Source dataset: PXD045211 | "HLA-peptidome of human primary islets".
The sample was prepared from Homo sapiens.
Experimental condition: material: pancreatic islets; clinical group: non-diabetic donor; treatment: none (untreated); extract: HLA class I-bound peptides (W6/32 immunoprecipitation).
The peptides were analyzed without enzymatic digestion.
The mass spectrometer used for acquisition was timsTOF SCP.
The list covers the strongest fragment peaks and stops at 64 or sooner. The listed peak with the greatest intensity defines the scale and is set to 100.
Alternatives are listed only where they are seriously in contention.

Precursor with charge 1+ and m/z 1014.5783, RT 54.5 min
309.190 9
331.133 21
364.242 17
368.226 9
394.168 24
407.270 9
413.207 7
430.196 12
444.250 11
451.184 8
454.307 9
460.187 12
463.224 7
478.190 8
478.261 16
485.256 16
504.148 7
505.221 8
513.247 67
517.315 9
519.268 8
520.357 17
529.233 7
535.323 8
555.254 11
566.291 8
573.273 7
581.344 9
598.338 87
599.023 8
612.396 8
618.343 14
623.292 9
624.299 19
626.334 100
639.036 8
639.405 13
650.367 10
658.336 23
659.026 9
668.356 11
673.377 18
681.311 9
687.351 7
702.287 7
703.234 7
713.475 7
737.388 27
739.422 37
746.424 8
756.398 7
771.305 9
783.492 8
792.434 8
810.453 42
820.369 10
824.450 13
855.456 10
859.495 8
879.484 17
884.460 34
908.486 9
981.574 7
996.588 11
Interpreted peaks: 364.242 is internal HII, 485.256 is a4, 513.247 is b4, 598.338 is a5, 626.334 is b5, 739.422 is b6, 792.434 is b7-H2O, 810.453 is b7, 879.484 is b8-H2O
Peptide: FLDHIIASV 98%
Modifications: none | Chemical formula: C48H75N11O13 | Calculated monoisotopic mass: 1013.5546 Da | Precursor error: +16.2 ppm | Matched intensity: 39% | Cleavages seen: 4 of 8